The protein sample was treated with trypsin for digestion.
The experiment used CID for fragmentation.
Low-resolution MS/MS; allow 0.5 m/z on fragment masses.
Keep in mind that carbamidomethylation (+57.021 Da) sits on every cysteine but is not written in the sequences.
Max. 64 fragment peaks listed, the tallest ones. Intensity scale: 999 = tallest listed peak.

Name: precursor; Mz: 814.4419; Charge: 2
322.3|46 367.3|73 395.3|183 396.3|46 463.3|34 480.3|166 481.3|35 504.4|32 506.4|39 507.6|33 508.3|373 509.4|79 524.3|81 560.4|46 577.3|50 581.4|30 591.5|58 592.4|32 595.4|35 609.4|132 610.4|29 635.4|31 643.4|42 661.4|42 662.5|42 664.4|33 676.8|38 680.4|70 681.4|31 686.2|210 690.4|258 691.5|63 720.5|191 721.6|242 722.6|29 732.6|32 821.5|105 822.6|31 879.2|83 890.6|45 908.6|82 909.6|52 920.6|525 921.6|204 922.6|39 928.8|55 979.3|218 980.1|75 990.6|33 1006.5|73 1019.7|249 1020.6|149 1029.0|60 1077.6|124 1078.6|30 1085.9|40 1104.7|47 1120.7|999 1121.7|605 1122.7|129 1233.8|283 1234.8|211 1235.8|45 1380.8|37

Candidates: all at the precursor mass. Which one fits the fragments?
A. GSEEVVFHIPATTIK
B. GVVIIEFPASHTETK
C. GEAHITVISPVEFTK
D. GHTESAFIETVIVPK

The answer is C.

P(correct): 90%
Peak annotations: 367.3 = a4, 395.3 = b4 or y3, 480.3 = a5, 506.4 = y4-H2O, 508.3 = b5, 509.4 = b5 isotope, 524.3 = y4, 581.4 = a6, 591.5 = b6-H2O, 609.4 = b6, 610.4 = b6 isotope, 680.4 = a7, 686.2 = y12++, 690.4 = b7-H2O, 691.5 = b7-H2O isotope, 720.5 = y6, 721.6 = y13++, 821.5 = b8, 822.6 = b8 isotope, 890.6 = b9-H2O, 908.6 = b9, 909.6 = b9 isotope, 920.6 = y8, 921.6 = y8 isotope, 1019.7 = y9, 1020.6 = y9 isotope, 1104.7 = b11, 1120.7 = y10, 1121.7 = y10 isotope, 1233.8 = y11 or b12, 1380.8 = b13